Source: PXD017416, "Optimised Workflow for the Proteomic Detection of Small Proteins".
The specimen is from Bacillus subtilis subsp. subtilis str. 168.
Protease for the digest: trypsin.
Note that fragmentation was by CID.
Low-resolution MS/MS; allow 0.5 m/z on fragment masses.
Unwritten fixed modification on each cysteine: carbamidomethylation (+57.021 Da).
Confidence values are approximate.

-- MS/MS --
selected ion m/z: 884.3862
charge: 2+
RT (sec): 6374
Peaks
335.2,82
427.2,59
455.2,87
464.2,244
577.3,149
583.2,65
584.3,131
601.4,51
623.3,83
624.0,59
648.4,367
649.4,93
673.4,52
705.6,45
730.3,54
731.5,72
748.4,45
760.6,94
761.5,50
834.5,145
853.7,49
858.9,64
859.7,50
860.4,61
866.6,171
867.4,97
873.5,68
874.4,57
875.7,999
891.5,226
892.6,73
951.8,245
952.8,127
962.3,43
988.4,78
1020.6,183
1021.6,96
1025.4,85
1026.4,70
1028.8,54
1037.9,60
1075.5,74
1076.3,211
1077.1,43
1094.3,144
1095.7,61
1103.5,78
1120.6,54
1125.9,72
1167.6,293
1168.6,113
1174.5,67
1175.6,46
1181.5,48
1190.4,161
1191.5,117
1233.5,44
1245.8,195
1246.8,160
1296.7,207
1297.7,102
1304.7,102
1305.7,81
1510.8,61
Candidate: QEDVEFEGWAIECR
Reliability: high, 99%
Runners-up: none
Mods: only the fixed ones | Monoisotopic mass: 1766.7570 Da | Mass error: +0.5 ppm | Cleavages seen: 10 of 13 | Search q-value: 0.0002
Peaks accounted for:
- 335.2: y2
- 464.2: y3
- 577.3: y4
- 648.4: y5
- 834.5: y6
- 891.5: y7
- 1020.6: y8
- 1167.6: y9
- 1296.7: y10
- 1510.8: y12
- 601.4: b5
- 748.4: b6
- 1120.6: b9
- 1304.7: b11
- 873.5: y7-H2O
- 455.2: b4-NH3
- 583.2: b5-H2O
- 584.3: b5-NH3
- 730.3: b6-H2O
- 731.5: b6-NH3
- 860.4: b7-NH3
- 1103.5: b9-NH3
- 1174.5: b10-NH3
- 875.7: parent-H2O^2
- 649.4: y5+i
- 892.6: y7+i
- 1021.6: y8+i
- 1168.6: y9+i
- 1175.6: b10-NH3+i
- 1297.7: y10+i
- 1305.7: b11+i